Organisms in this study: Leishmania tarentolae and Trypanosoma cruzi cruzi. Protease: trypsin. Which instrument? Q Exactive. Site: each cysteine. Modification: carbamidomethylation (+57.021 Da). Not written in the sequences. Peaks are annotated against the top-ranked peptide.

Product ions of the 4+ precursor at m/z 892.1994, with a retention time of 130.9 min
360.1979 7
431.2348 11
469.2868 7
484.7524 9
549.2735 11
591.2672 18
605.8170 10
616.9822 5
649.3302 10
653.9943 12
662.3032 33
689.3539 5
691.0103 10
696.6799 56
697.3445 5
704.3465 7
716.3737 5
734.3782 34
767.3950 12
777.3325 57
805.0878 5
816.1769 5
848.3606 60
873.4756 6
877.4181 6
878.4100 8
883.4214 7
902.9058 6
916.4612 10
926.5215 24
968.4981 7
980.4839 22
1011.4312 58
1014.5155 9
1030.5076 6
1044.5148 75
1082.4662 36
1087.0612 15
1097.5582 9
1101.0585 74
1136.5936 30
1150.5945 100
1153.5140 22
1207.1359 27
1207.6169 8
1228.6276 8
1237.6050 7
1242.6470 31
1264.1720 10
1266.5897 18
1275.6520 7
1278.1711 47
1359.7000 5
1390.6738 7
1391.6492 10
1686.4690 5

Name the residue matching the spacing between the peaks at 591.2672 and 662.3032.
The observed gap, 71.0360, agrees with the residue mass of alanine (A), 71.0371.

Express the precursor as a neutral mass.
Evaluating 4 × (m/z − 1.00728) gives 3564.768 Da.

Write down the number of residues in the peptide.
Peptide length = 31 residues.

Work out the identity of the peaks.
y3 +QGR: 360.1979
y4 +A: 431.2348
y5 +C: 591.2672
y6 +A: 662.3032
y7 +D: 777.3325
y8 +A: 848.3606
y9 +Y: 1011.4312
y10 +A: 1082.4662
y11 +A: 1153.5140
y12 +L: 1266.5897
b4: 469.2868
b8: 968.4981
b8^2+: 484.7524
b9^2+ +E: 549.2735
b10^2+ +L: 605.8170
b11^2+ +S: 649.3302
b15^2+: 916.4612
b16^2+ +Q: 980.4839
b16^3+: 653.9943
b17^2+ +Q: 1044.5148
b17^3+: 696.6799
b18^2+ +L: 1101.0585
b18^3+: 734.3782
b19^2+ +V: 1150.5945
b19^3+: 767.3950
b20^2+ +L: 1207.1359
b20^3+: 805.0878
b21^2+ +A: 1242.6470
b22^2+ +A: 1278.1711
b23^2+ +Y: 1359.7000

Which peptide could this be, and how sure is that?
VRVNPCLEELSSYRQQQLVLAAYADACAQGR
Match confidence: high

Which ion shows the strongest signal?
m/z 1150.5945 corresponds to b19^2+, i.e. the first 19 residues (VRVNPCLEELSSYRQQQLV), charge 2+.

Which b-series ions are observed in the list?
b4, b8, b9, b10, b11, b15, b16, b17, b18, b19, b20, b21, b22 and b23.

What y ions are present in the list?
y3, y4, y5, y6, y7, y8, y9, y10, y11 and y12.